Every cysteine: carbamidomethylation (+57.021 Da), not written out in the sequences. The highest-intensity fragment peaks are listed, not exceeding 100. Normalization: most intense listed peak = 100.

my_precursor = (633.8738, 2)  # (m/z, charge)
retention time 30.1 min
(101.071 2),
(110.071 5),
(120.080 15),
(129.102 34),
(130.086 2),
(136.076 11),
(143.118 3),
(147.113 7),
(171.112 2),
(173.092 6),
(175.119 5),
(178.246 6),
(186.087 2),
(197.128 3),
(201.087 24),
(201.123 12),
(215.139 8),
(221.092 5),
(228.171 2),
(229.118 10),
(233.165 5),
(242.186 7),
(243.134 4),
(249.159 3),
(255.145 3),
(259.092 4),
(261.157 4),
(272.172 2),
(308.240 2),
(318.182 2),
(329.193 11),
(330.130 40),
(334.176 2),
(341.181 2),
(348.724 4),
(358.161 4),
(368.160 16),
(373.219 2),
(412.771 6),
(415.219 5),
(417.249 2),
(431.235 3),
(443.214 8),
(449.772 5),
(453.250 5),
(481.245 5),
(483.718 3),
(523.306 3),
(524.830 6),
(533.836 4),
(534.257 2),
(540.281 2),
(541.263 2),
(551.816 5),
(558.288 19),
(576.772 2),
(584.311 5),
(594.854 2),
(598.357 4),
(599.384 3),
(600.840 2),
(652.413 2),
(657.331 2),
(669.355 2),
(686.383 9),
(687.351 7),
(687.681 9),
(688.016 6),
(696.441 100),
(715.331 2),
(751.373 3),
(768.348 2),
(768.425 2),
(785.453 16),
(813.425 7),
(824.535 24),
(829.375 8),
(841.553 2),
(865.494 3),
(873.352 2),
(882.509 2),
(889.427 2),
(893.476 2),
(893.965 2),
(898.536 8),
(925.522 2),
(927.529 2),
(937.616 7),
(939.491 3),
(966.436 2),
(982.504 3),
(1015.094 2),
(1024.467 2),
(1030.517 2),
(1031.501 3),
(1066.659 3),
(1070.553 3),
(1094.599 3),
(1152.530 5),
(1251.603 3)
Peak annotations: 175.119 y1 +R | 272.172 y2 +P | 373.219 y3 +T | 599.384 y5 +IL | 696.441 y6 +P | 348.724 y6++ | 824.535 y7 +K | 412.771 y7++ | 937.616 y8 +I | 1066.659 y9 +E | 533.836 y9++ | 598.357 y10++ +E | 201.087 b2 +AE | 330.130 b3 +E | 443.214 b4 +I | 255.145 y2-NH3 | 524.830 y9-H2O++ | 173.092 a2 | 415.219 a4
Proposed peptide: AEEIKPILTPR (99%)
PTMs: none
Chemical formula: C57H99N15O17
Precursor mass error: -1.0 ppm
Intensity explained: 39%
Taxon: Prevotella intermedia
Measured neutral mass: 1265.733 Da
Likely co-fragmented peptide: YGFIVKPEANK, 2+, precursor 633.35. Ions: 147.113 y1 | 221.092 b2 | 261.157 y2 | 368.160 b3 | 481.245 b4 | 558.288 y5 | 686.383 y6 | 785.453 y7 | 898.536 y8

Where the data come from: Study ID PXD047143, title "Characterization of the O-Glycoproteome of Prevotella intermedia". The sample was obtained from Prevotella intermedia ATCC 25611 = DSM 20706. The sample: strain: ATCC 25611. Enzyme: trypsin. What were the spectra measured on? Orbitrap Fusion Lumos.